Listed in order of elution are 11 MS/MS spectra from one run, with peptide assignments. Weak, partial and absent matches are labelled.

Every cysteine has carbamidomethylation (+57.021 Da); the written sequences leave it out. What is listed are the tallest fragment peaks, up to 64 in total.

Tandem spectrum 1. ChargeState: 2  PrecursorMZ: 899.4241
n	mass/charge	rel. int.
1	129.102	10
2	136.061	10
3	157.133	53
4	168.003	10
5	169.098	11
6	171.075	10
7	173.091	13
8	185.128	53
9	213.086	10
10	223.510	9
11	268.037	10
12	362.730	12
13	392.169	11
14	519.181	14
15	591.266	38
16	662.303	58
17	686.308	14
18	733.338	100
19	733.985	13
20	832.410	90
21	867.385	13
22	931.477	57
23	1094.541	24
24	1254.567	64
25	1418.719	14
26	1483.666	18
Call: AIETQCYVVAAAQCGR with an M+1 precursor, 0.90
Protein: Deaminated glutathione amidase (NIT1, Q86X76)
Assignments: 157.133 [a2]; 185.128 [b2]; 392.169 [y3]; 591.266 [y5]; 662.303 [y6]; 733.338 [y7]; 832.410 [y8]; 931.477 [y9]; 1094.541 [y10]; 1254.567 [y11]; 1483.666 [y13]

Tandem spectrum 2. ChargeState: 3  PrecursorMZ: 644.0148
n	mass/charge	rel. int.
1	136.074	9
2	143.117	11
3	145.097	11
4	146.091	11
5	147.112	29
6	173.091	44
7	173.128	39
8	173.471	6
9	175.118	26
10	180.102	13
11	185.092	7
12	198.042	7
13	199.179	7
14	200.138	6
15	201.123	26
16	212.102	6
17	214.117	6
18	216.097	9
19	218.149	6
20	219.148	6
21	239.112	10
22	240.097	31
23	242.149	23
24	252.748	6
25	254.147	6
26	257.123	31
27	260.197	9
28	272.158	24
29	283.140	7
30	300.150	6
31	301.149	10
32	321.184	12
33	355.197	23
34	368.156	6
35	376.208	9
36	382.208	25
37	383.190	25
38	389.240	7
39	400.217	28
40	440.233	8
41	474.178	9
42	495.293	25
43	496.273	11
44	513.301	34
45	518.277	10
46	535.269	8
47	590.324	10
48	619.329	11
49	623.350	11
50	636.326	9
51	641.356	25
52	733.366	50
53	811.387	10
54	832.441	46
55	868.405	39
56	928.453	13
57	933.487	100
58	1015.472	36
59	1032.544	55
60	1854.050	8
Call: QTAVLQQQVTVNTEELK with an M+1 precursor, 0.90
Protein: Keratin, type I cytoskeletal 20 (KRT20, P35900)
Assignments: 145.097 [internal-TA-CO]; 147.112 [y1]; 173.091 [internal-TA]; 173.128 [internal-VT-CO]; 201.123 [internal-VT]; 212.102 [b2-H2O]; 214.117 [internal-VN]; 216.097 [internal-NT]; 242.149 [internal-LQ]; 254.147 [internal-TAV-H2O]; 257.123 [internal-QQ]; 260.197 [y2]; 272.158 [internal-TAV]; 283.140 [b3-H2O]; 301.149 [b3]; 382.208 [b4-H2O]; 383.190 [b4-NH3]; 389.240 [y3]; 400.217 [b4]; 474.178 [internal-NTEE]; 495.293 [b5-H2O]; 496.273 [b5-NH3]; 513.301 [b5]; 518.277 [y4]; 619.329 [y5]; 623.350 [b6-H2O]; 636.326 [y11-NH3(2+)]; 641.356 [b6]; 733.366 [y6]; 832.441 [y7]; 933.487 [y8]; 1032.544 [y9]

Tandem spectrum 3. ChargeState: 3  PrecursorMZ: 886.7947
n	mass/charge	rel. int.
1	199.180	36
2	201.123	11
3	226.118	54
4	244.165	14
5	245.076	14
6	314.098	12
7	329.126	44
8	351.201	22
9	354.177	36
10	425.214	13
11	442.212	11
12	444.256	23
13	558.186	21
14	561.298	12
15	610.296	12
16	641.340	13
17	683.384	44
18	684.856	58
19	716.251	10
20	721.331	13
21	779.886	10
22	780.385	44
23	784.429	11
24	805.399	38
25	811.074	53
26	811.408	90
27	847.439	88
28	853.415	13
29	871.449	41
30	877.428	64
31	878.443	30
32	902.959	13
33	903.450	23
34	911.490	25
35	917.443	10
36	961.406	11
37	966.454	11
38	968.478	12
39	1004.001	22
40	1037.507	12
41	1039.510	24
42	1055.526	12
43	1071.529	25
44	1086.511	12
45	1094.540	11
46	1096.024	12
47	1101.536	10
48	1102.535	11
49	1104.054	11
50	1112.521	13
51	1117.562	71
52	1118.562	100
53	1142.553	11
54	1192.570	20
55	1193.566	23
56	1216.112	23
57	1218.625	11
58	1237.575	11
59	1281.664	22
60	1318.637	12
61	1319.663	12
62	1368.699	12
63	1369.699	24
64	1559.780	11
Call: LLPQQAANQPLDSPLCHQASLLSR with an M+1 precursor, 0.40; or LLPQQ(deam)AANQPLDSPLCHQASLLSR, 0.30; or LLPQ(deam)QAANQPLDSPLCHQASLLSR, 0.20
Protein: Telomerase protein component 1 (TEP1, Q99973)
Assignments for the leading candidate: 199.180 [a2]; 354.177 [internal-PQQ]; 425.214 [internal-PQQA]; 641.340 [y11(2+)]; 684.856 [y12(2+)]; 811.074 [y22(3+)]; 811.408 [y22(3+)+i]; 847.439 [y15(2+)]; 902.959 [y16-NH3(2+)]; 911.490 [y8]; 968.478 [y17(2+)]; 1004.001 [y18(2+)]; 1039.510 [y19(2+)]; 1071.529 [y9]; 1094.540 [y20-H2O(2+)]; 1216.112 [y22(2+)]; 1281.664 [y11]; 1368.699 [y12]; 1369.699 [y12+i]

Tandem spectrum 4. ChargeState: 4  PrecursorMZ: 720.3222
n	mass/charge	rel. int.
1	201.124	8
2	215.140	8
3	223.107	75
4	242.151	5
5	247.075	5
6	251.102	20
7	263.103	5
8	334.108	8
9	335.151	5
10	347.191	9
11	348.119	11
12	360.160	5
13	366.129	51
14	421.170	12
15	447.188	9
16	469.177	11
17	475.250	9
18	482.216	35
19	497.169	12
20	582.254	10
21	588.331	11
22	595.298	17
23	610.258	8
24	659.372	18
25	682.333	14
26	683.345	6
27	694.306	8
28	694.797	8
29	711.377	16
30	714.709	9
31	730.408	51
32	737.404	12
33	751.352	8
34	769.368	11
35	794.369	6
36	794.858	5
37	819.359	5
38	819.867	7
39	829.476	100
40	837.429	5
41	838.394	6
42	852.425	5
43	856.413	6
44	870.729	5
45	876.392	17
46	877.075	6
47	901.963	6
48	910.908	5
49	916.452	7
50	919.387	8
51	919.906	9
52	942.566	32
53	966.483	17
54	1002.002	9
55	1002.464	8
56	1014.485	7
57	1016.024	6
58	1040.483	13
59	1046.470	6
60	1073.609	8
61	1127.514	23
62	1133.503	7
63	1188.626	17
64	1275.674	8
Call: SYDFISHCAAQGYHISPSSSSLFCR with an M+1 precursor, 0.80; or SYDFISHCAAQ(deam)GYHISPSSSSLFCR, 0.10
Protein: Laminin subunit alpha-5 (LAMA5, O15230)
Assignments for the leading candidate: 223.107 [a2]; 251.102 [b2]; 335.151 [y2]; 348.119 [b3-H2O]; 366.129 [b3]; 482.216 [y3]; 595.298 [y4]; 682.333 [y5]; 751.352 [y20(3+)]; 769.368 [y6]; 819.359 [b14(2+)]; 819.867 [b14(2+)+i]; 838.394 [y7-H2O]; 856.413 [y7]; 876.392 [y23(3+)]; 919.387 [b16(2+)]; 1040.483 [y9]; 1127.514 [y10]

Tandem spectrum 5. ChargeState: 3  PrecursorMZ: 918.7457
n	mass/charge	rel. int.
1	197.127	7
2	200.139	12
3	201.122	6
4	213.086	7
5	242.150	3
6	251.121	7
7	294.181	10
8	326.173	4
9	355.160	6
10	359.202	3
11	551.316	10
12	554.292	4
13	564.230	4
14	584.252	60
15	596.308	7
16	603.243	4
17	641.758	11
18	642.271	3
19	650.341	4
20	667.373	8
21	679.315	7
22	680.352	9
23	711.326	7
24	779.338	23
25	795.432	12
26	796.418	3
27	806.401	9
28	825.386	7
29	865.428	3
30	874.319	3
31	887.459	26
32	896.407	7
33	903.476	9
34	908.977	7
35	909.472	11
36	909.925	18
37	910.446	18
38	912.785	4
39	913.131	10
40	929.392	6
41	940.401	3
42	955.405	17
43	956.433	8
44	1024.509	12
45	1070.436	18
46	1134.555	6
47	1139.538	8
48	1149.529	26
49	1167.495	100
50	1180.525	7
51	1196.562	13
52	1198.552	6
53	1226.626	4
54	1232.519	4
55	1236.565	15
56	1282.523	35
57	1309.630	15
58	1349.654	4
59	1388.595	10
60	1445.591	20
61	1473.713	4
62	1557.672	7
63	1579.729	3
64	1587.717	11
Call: AKPEGALQNN(deam)DGLYDPDCDESGLFK, 0.80; or AKPEGALQN(deam)NDGLYDPDCDESGLFK, 0.15
Protein: Epithelial cell adhesion molecule (EPCAM, P16422)
Assignments for the leading candidate: 200.139 [b2]; 213.086 [internal-DP]; 242.150 [internal-LQ]; 294.181 [y2]; 355.160 [internal-PEGA]; 551.316 [y5]; 554.292 [b6]; 584.252 [y10(2+)]; 641.758 [y11(2+)]; 650.341 [b7-NH3]; 667.373 [b7]; 680.352 [y6]; 795.432 [b8]; 909.472 [b9]; 955.405 [y8]; 1024.509 [b10]; 1070.436 [y9]; 1139.538 [b11]; 1167.495 [y10]; 1196.562 [b12]; 1282.523 [y11]; 1309.630 [b13]; 1445.591 [y12]; 1587.717 [b15]

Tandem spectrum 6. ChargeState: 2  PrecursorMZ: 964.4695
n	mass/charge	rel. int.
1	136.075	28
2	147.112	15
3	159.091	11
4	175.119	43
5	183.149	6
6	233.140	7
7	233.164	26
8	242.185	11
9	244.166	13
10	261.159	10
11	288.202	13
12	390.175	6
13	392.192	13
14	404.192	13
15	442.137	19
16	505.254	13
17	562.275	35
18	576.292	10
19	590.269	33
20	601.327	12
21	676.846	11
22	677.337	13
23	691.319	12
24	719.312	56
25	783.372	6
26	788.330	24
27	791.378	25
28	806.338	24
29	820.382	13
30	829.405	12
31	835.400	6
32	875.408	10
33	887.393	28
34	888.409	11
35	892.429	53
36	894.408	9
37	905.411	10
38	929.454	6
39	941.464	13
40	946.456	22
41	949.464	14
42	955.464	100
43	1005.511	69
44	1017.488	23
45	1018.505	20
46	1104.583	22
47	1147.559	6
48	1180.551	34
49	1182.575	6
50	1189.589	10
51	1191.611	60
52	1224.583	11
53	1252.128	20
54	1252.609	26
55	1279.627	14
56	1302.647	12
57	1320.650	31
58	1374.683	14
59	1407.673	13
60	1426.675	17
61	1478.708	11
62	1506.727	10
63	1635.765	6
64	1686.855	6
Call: (ac)-HIEWESVLTNTAGCLR, 0.99
Protein: Catenin delta-1 (CTNND1, O60716)
Assignments: 159.091 [immonium W]; 175.119 [y1]; 288.202 [y2]; 404.192 [b3-H2O]; 505.254 [y4]; 576.292 [y5]; 590.269 [b4-H2O]; 677.337 [y6]; 719.312 [b5-H2O]; 791.378 [y7]; 806.338 [b6-H2O]; 875.408 [y8-NH3]; 892.429 [y8]; 905.411 [b7-H2O]; 955.464 [p-H2O(2+)]; 1005.511 [y9]; 1018.505 [b8-H2O]; 1104.583 [y10]; 1191.611 [y11]; 1302.647 [y12-H2O]; 1320.650 [y12]; 1506.727 [y13]; 1635.765 [y14]

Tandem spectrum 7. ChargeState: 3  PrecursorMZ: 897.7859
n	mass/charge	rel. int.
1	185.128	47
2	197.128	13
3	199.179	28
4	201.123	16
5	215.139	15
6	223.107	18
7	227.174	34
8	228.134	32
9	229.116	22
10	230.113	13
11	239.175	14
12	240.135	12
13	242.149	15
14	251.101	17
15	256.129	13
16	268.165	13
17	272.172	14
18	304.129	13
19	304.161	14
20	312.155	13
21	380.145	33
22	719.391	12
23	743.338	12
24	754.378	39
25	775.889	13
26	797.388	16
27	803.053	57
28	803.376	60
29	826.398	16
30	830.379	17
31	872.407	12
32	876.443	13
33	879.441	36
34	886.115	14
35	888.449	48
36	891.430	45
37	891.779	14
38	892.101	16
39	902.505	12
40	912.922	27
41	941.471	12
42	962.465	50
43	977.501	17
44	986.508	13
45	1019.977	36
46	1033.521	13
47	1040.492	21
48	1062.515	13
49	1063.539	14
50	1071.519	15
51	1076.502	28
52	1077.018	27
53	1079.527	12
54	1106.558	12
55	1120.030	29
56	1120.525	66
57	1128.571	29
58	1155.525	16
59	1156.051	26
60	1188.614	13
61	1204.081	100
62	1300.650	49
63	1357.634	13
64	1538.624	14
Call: LAVPASLDVCDNWLRPEPPGQEAR with an M+1 precursor, 0.90
Protein: MICAL-like protein 2 (MICALL2, Q8IY33)
Assignments: 185.128 [b2]; 256.129 [internal-PAS]; 268.165 [internal-AVP]; 754.378 [y7]; 803.053 [y21(3+)]; 891.430 [p-H2O(3+)]; 891.779 [p-NH3(3+)]; 912.922 [y15(2+)]; 962.465 [y16(2+)]; 1019.977 [y17(2+)]; 1076.502 [y18(2+)]; 1120.030 [y19(2+)]; 1120.525 [y19(2+)+i]; 1204.081 [y21(2+)]

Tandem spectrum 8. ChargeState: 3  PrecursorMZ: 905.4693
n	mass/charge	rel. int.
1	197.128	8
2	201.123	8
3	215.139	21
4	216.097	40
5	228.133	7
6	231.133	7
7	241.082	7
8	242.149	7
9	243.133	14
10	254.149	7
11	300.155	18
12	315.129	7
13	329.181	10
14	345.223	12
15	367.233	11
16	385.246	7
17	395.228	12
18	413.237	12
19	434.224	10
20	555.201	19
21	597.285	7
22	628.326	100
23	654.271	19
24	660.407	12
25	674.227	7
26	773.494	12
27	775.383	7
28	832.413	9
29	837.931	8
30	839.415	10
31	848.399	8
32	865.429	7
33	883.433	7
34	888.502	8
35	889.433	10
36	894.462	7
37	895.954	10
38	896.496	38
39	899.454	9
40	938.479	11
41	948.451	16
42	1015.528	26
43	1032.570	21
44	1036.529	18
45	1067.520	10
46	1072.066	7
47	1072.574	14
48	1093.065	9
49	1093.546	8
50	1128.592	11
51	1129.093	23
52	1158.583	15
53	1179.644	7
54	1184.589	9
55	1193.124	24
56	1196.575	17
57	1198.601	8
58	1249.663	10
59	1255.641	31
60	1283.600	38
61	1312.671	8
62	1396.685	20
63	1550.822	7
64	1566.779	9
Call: TNIQNLNQLREDELGSDISALTLR with an M+1 precursor, 0.85
Protein: A-kinase anchor protein 9 (AKAP9, Q99996)
Assignments: 216.097 [b2]; 300.155 [internal-ELG]; 329.181 [b3]; 385.246 [internal-ISAL]; 660.407 [y6]; 773.494 [y7]; 832.413 [b14-H2O(2+)]; 837.931 [y15(2+)]; 888.502 [y8]; 894.462 [y16(2+)]; 899.454 [p-NH3(3+)]; 1015.528 [y18(2+)]; 1032.570 [y10]; 1072.066 [y19(2+)]; 1072.574 [y19(2+)+i]; 1129.093 [y20(2+)]; 1184.589 [y21-NH3(2+)]; 1193.124 [y21(2+)]; 1249.663 [y22(2+)]

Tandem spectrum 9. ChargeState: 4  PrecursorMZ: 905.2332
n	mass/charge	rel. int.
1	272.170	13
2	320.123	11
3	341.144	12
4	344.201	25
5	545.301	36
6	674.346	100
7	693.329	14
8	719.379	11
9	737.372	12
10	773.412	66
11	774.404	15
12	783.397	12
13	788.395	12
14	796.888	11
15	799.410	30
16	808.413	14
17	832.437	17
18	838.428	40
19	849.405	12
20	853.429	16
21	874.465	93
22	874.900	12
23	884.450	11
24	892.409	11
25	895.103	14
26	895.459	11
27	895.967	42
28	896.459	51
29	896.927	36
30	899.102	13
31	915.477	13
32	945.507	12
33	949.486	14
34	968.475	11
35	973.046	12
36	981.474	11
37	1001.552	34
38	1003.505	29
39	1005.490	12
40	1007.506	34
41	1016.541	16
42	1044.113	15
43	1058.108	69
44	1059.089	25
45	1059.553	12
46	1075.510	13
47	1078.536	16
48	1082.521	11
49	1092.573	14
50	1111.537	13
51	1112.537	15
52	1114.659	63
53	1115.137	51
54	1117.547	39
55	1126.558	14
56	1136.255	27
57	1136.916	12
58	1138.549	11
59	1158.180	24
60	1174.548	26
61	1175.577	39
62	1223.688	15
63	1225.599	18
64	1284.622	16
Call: (ac)-VIMVTGDHPITAKAIAKGVGIISEGNETVEDIAAR, 0.60; or VIMVTGDHPITAKAIAK(ac)GVGIISEGNETVEDIAAR, 0.15; or VIMVTGDHPITAK(ac)AIAKGVGIISEGNETVEDIAAR, 0.10
Assignments for the leading candidate: 344.201 [internal-IMV]; 545.301 [y5]; 674.346 [y6]; 773.412 [y7]; 874.465 [y8]; 915.477 [y18(2+)]; 973.046 [b19(2+)]; 1001.552 [b20(2+)]; 1003.505 [y9]; 1058.108 [b21(2+)]; 1114.659 [b22(2+)]; 1117.547 [y10]; 1158.180 [b23(2+)]; 1174.548 [y11]

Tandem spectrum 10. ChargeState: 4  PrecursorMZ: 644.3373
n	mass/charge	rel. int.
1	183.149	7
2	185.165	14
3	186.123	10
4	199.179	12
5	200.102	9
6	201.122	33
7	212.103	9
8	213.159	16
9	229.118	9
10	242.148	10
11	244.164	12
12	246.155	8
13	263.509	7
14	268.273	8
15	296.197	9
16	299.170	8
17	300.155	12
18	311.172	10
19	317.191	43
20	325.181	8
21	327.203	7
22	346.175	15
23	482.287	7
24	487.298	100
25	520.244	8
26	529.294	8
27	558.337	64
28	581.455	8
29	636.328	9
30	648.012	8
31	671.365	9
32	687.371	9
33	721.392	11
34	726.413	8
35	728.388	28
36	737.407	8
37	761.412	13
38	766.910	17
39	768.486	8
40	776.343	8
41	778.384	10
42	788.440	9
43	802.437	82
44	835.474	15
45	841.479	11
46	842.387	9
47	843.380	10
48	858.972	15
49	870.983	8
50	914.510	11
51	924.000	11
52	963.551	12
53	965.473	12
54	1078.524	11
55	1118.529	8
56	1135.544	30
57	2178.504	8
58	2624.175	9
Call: AVSSAIAQLLGEVAQGNENYAGIAAR with an M+1 precursor, 0.90
Protein: Talin-1 (TLN1, Q9Y490)
Assignments: 242.148 [internal-AGI]; 246.155 [y2]; 299.170 [internal-VAQ]; 300.155 [internal-LGE]; 317.191 [y3]; 487.298 [y5]; 529.294 [b6]; 558.337 [y6]; 721.392 [y7]; 728.388 [b8]; 841.479 [b9]; 1078.524 [y10]; 1118.529 [y11-NH3]; 1135.544 [y11]

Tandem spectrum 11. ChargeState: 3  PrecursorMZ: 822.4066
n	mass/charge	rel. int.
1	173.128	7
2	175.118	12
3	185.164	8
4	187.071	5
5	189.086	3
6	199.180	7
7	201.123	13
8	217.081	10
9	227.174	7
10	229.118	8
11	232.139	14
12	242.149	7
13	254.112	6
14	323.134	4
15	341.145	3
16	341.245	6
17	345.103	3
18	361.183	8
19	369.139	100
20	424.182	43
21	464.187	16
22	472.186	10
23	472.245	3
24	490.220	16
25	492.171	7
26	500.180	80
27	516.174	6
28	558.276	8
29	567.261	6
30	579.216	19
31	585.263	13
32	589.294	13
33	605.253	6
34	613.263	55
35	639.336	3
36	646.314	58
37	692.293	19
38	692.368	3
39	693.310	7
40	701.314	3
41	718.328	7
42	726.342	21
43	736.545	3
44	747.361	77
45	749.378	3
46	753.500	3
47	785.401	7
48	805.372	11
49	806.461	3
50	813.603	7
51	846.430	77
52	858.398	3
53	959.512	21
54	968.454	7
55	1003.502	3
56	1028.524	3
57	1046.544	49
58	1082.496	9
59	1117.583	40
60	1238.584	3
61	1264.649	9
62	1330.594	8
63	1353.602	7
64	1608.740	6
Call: QAADMILLDDNFASIVTGVEEGR with an M+1 precursor, 0.55; or Q(deam)AADMILLDDNFASIVTGVEEGR, 0.35
Assignments for the leading candidate: 173.128 [internal-SI-CO]; 175.118 [y1]; 187.071 [internal-AD]; 199.180 [internal-IL-CO]; 201.123 [internal-SI]; 227.174 [internal-IL]; 229.118 [internal-LD]; 232.139 [y2]; 254.112 [b3-NH3]; 345.103 [internal-DDN]; 361.183 [y3]; 369.139 [b4-NH3]; 490.220 [y4]; 492.171 [internal-DDNF]; 500.180 [b5-NH3]; 589.294 [y5]; 613.263 [b6-NH3]; 646.314 [y6]; 726.342 [b7-NH3]; 747.361 [y7]; 846.430 [y8]; 959.512 [y9]; 1046.544 [y10]; 1117.583 [y11]; 1264.649 [y12]; 1330.594 [b12-NH3]; 1608.740 [y15]
Likely also present: SEVELVQLVIDGVNYLIDCER, charge 3, m/z 821.75; its peaks: 217.081 [b2]; 558.276 [b5]; 579.216 [y4]; 785.401 [b7]; 968.454 [y7]; 1082.496 [y8]; 1238.584 [y10]; 1353.602 [y11]

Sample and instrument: Source organism: Homo sapiens. Experimental condition: material: colon mucosal biopsy (sigmoid colon); clinical group: healthy; treatment: formalin-fixed paraffin-embedded; time: 0 min before stabilization; method: label-free nanoLC-MS/MS, Q Exactive Plus, positive HCD. Enzyme used for proteolysis: trypsin. The method of fragmentation was HCD.